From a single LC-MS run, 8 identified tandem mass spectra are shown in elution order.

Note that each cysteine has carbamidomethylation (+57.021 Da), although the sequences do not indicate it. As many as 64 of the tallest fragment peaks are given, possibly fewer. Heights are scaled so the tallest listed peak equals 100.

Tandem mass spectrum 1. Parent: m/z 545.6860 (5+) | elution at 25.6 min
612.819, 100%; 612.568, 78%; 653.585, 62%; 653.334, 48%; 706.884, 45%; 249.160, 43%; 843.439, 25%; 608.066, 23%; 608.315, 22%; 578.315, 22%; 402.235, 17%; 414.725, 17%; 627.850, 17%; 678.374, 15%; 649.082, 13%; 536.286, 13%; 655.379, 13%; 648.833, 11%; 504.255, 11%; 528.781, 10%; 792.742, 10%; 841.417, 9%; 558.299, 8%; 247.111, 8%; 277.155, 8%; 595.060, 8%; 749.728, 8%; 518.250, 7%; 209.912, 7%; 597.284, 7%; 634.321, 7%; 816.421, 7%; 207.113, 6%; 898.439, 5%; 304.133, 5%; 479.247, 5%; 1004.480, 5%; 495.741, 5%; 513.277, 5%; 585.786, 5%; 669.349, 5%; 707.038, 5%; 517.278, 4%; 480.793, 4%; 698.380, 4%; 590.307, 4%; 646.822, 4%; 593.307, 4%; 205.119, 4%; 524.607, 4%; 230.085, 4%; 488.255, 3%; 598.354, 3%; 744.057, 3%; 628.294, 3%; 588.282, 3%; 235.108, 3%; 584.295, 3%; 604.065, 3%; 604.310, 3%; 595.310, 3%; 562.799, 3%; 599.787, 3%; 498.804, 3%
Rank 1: LYAEQLRQDGHGTVVVENRPGASAR as its M+1 isotope
ID confidence: 99%
Interpreted peaks: 706.884 y14++, 249.160 a2+, 578.315 y11++, 414.725 y8++, 627.850 y12++, 678.374 y13++, 536.286 y16+++, 528.781 y10++, 792.742 y22+++, 558.299 y6+, 277.155 b2+, 749.728 y21+++, 816.421 y23+++, 479.247 y9++, 513.277 internal LRQD, 669.349 y19+++, 707.038 y20+++, 517.278 y15+++

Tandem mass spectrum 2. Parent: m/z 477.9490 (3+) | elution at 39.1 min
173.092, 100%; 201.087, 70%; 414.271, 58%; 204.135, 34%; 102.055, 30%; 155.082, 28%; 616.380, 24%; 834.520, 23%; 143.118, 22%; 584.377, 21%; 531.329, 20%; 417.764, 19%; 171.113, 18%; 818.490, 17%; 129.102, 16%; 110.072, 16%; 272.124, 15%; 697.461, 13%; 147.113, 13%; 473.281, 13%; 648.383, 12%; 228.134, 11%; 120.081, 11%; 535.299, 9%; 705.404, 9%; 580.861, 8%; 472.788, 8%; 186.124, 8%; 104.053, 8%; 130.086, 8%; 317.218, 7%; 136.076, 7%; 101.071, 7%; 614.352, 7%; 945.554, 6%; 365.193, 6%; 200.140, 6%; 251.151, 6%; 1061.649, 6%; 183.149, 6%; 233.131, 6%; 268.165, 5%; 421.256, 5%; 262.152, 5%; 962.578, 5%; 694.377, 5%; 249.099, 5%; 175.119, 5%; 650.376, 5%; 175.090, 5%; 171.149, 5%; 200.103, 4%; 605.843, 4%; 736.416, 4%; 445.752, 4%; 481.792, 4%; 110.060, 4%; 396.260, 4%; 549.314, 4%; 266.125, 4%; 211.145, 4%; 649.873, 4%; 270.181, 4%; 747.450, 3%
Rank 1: AEAVVQHLGIPLGK
ID confidence: 99%
Interpreted peaks: 173.092 a2+, 201.087 b2+, 414.271 y4+, 204.135 y2+, 102.055 immonium E, 616.380 y12++, 834.520 y8+, 143.118 internal AV-CO, 584.377 y6+, 531.329 y10++, 417.764 y8++, 171.113 internal AV, 129.102 y1-H2O+, 110.072 immonium H, 272.124 b3+, 697.461 y7+, 147.113 y1+, 473.281 y9-NH3++, 228.134 internal VQ, 580.861 y11++, 186.124 y2-H2O+, 130.086 y1-NH3+, 317.218 y3+, 101.071 immonium Q, 945.554 y9-NH3+, 365.193 internal VQH, 200.140 internal VQ-CO, 251.151 internal HL, 1061.649 y10+, 183.149 internal IP-CO, 268.165 internal GIP, 421.256 internal HLGI, 962.578 y9+, 481.792 y9++, 396.260 y4-H2O+, 549.314 b11-H2O++, 266.125 internal QH, 211.145 internal IP, 270.181 internal AVV

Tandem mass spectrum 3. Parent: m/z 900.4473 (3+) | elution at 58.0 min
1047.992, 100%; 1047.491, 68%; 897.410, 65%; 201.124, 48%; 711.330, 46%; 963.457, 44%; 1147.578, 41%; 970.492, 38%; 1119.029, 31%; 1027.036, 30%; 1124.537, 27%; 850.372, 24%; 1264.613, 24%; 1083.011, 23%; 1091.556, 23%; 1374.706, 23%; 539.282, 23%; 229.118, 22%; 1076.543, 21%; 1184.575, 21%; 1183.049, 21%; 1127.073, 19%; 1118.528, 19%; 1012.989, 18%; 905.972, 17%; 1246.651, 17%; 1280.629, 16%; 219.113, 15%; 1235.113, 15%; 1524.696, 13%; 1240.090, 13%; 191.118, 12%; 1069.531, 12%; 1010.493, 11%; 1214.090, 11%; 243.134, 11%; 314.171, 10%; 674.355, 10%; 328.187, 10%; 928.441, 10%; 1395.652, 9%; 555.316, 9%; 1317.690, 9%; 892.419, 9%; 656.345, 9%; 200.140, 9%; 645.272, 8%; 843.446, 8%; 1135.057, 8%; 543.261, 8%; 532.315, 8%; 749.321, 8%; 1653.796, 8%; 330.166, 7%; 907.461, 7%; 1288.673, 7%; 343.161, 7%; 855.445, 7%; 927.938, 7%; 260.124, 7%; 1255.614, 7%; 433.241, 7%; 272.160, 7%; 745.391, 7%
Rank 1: AVTGTMLVAAMKEDGVNIWGDGSTFK as its M+1 isotope
ID confidence: 99%
Interpreted peaks: 897.410 y8+, 711.330 y7+, 963.457 y18++, 1124.537 y10+, 1264.613 y24++, 539.282 y5+, 1012.989 y19++, 1280.629 y12+, 1524.696 y14+, 1069.531 y20++, 1010.493 y9+, 1214.090 y23++, 674.355 b7+, 928.441 y17++ isotope, 1395.652 y13+, 892.419 y16++, 656.345 b7-H2O+, 1135.057 y21++, 543.261 b6-H2O+, 927.938 y17++, 260.124 internal TGT, 1255.614 y24-H2O++, 272.160 b3+

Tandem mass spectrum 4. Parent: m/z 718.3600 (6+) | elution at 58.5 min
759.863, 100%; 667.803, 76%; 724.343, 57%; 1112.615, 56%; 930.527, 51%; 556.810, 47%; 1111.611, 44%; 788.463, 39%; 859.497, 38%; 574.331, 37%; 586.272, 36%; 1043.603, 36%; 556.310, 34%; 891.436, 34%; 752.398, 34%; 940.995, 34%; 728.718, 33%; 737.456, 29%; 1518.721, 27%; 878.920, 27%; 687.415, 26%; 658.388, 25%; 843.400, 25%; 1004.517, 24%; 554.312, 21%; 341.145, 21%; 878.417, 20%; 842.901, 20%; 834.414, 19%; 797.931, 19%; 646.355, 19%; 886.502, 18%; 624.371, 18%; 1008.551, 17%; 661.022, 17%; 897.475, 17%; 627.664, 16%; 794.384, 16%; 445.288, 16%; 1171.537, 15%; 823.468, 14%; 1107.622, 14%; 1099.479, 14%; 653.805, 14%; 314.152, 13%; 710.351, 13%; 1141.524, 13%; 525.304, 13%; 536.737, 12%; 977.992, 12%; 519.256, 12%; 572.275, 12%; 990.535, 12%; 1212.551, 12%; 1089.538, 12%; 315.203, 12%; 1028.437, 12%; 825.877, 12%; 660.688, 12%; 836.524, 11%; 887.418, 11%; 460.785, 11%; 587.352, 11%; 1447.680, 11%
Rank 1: FFHAM[Oxidation]LDHGVYLAPSAFEAGFVSAQHDDAILAATLEAARK as its M+1 isotope
ID confidence: 90%
Interpreted peaks: 759.863 b13++, 667.803 b11++, 724.343 b12++, 788.463 y7+, 859.497 y8+, 574.331 y5+, 586.272 b10++, 752.398 y22+++, 940.995 y18++, 728.718 y21+++, 1518.721 b13+, 878.920 b16-H2O++ isotope, 687.415 y6+, 843.400 b15-H2O++ isotope, 878.417 b16-H2O++, 842.901 b15-H2O++, 797.931 y15++, 661.022 y19+++ isotope, 897.475 y17++, 627.664 y18+++, 445.288 y4+, 1171.537 b10+, 536.737 b9++, 990.535 y19++, 660.688 y19+++, 887.418 b16++, 1447.680 b12+

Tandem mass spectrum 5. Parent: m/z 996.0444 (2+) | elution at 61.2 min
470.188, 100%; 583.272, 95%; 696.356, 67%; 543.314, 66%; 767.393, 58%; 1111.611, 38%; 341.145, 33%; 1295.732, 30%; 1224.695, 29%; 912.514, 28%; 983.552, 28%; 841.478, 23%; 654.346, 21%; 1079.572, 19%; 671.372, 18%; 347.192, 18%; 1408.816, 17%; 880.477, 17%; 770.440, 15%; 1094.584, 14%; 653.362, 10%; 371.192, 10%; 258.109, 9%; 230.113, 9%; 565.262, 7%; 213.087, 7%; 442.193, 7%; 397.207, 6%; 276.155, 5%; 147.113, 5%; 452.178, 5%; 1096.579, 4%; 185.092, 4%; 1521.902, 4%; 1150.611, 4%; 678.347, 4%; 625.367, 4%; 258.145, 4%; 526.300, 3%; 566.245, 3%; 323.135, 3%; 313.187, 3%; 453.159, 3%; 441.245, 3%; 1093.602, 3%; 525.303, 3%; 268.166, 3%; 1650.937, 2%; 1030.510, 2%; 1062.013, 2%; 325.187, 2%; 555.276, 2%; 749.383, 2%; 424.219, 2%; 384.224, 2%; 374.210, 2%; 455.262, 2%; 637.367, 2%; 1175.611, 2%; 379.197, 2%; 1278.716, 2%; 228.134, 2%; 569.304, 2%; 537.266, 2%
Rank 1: [Delta:H(2)C(2)]-DAQELLAIQAAAVQPVAEK
ID confidence: 85%
Runners-up: anything else, 15%
Interpreted peaks: 470.188 b4+, 583.272 b5+, 696.356 b6+, 543.314 y5+, 767.393 b7+, 1111.611 y11+, 341.145 b3+, 1295.732 y13+, 1224.695 y12+, 912.514 y9+, 983.552 y10+, 841.478 y8+, 654.346 y6-NH3+, 1079.572 b10+, 671.372 y6+, 347.192 y3+, 1408.816 y14+, 880.477 b8+, 770.440 y7+, 1094.584 y11-NH3+, 653.362 y6-H2O+, 371.192 internal QEL, 258.109 internal QE, 230.113 internal QE-CO, 565.262 b5-H2O+, 213.087 b2+, 442.193 a4+, 397.207 internal PVAE, 276.155 y2+, 147.113 y1+, 452.178 b4-H2O+, 185.092 a2+, 1521.902 y15+, 1150.611 b11+, 678.347 b6-H2O+, 258.145 y2-H2O+, 566.245 b5-NH3+, 323.135 b3-H2O+, 313.187 internal AIQ, 453.159 b4-NH3+, 1093.602 y11-H2O+, 525.303 y5-H2O+, 268.166 internal PVA, 1650.937 y16+, 325.187 internal VQP, 555.276 a5+, 749.383 b7-H2O+, 384.224 internal AIQA, 1278.716 y13-NH3+, 228.134 internal VQ

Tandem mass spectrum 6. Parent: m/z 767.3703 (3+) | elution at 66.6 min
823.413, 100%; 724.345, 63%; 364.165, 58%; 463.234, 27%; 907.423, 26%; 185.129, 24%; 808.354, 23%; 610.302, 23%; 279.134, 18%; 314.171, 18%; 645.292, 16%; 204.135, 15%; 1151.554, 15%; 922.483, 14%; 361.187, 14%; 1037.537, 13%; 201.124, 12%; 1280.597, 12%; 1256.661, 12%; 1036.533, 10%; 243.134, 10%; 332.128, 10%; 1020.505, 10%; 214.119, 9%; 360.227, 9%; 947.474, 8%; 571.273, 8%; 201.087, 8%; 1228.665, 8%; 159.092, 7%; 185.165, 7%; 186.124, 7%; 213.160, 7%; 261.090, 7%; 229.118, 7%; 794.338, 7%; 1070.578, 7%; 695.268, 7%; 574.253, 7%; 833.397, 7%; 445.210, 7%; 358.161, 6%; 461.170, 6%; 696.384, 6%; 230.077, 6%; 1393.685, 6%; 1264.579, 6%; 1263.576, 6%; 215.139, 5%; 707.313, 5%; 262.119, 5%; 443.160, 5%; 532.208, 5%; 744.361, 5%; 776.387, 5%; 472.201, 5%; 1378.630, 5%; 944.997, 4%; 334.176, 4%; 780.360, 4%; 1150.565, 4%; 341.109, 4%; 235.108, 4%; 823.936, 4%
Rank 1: LAEMEAYVLEN[Deamidated]NVVNFVCGK
ID confidence: 95%
Interpreted peaks: 823.413 y7+, 724.345 y6+, 364.165 y3+, 463.234 y4+, 907.423 b8+, 185.129 b2+, 808.354 b7+, 610.302 y5+, 314.171 b3+, 645.292 b6+, 204.135 y2+, 1151.554 y10+, 922.483 y8+, 361.187 internal VNF, 1280.597 y11+, 1036.533 y9+, 243.134 internal LE, 332.128 internal AEM, 1020.505 b9+, 214.119 internal NV, 201.087 internal AE, 185.165 internal VL-CO, 186.124 y2-H2O+, 213.160 internal VL, 261.090 internal EM, 574.253 b5+, 445.210 b4+, 358.161 internal LEN[Deamidated], 461.170 internal AEME, 230.077 internal N[Deamidated]N, 1393.685 y12+, 1264.579 b11+, 1263.576 y11-NH3+, 215.139 internal LE-CO, 707.313 y6-NH3+, 262.119 internal NF, 472.201 internal LEN[Deamidated]N, 1378.630 b12+, 334.176 internal AYV, 780.360 a7+, 235.108 internal AY

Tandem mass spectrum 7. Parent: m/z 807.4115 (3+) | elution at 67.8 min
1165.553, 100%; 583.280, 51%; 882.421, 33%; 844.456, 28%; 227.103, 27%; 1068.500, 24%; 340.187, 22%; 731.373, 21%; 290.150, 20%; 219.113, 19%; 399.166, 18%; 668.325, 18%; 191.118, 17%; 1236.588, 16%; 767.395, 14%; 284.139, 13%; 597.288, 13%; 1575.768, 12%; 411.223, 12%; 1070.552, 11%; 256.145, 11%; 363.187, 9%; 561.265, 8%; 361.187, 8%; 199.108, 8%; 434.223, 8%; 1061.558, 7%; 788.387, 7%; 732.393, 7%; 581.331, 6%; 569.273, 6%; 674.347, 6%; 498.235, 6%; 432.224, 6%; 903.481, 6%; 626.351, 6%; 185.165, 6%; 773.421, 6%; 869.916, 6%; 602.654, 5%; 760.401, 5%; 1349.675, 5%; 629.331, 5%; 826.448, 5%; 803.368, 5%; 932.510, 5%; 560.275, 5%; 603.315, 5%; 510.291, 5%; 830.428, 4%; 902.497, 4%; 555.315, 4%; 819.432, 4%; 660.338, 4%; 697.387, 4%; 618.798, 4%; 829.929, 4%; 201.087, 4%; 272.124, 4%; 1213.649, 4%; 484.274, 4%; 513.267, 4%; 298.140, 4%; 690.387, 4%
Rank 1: AFAAAELGLPELAPWDVAYASEK as its M+1 isotope
ID confidence: 99%
Interpreted peaks: 1165.553 y10+, 583.280 y10++, 882.421 y8+, 844.456 b9+, 227.103 internal PE, 1068.500 y9+, 340.187 internal LPE, 731.373 b8+, 290.150 b3+, 219.113 b2+, 399.166 internal PWD, 668.325 y6+, 191.118 a2+, 1236.588 y11+, 767.395 y7+, 284.139 internal PW, 597.288 y5+, 1575.768 y14+, 411.223 internal PELA, 1070.552 b11+, 256.145 internal PW-CO, 363.187 y3+, 561.265 b6+, 361.187 b4+, 199.108 internal PE-CO, 434.223 y4+, 788.387 y14++, 569.273 internal PWDVA, 674.347 b7+, 498.235 internal PWDV, 432.224 b5+, 1349.675 y12+, 826.448 b9-H2O+, 618.798 y11++, 201.087 internal AE, 272.124 internal AAE

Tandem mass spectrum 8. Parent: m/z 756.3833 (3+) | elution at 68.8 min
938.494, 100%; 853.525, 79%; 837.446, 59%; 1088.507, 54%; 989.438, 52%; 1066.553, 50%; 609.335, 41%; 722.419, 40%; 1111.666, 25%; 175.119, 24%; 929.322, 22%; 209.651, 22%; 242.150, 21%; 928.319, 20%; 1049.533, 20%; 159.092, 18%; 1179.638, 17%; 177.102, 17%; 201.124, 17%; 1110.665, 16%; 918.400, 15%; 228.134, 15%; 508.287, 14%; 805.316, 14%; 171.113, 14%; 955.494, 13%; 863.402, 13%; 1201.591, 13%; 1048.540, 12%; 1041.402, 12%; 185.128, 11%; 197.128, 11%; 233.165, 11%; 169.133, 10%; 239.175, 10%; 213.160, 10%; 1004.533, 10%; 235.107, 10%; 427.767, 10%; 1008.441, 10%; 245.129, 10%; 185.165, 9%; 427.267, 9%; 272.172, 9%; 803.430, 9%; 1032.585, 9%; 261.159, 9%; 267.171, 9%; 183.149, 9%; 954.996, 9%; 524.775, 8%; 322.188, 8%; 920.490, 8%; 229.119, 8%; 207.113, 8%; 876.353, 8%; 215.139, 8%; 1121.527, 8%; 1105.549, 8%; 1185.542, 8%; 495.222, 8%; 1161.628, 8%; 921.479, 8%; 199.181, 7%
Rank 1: MKDEDWLAVIQTN[Deamidated]LTSVFR
ID confidence: 99%
Interpreted peaks: 938.494 y8+, 837.446 y7+, 1088.507 b9+, 989.438 b8+, 1066.553 y9+, 609.335 y5+, 722.419 y6+, 175.119 y1+, 242.150 internal IQ, 1049.533 y9-NH3+, 159.092 immonium W, 1179.638 y10+, 201.124 internal N[Deamidated]L-CO, 918.400 b7+, 508.287 y4+, 805.316 b6+, 171.113 internal AV, 1201.591 b10+, 1048.540 y9-H2O+, 185.128 internal LA, 197.128 internal LT-H2O, 213.160 internal VI, 185.165 internal VI-CO, 524.775 y9-H2O++, 322.188 y2+, 920.490 y8-H2O+, 229.119 internal N[Deamidated]L, 215.139 internal LT, 495.222 b8++, 1161.628 y10-H2O+

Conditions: Organism of origin: Cupriavidus necator H16. Digest: trypsin. Instrument used: Q Exactive HF. Fragmentation used: HCD.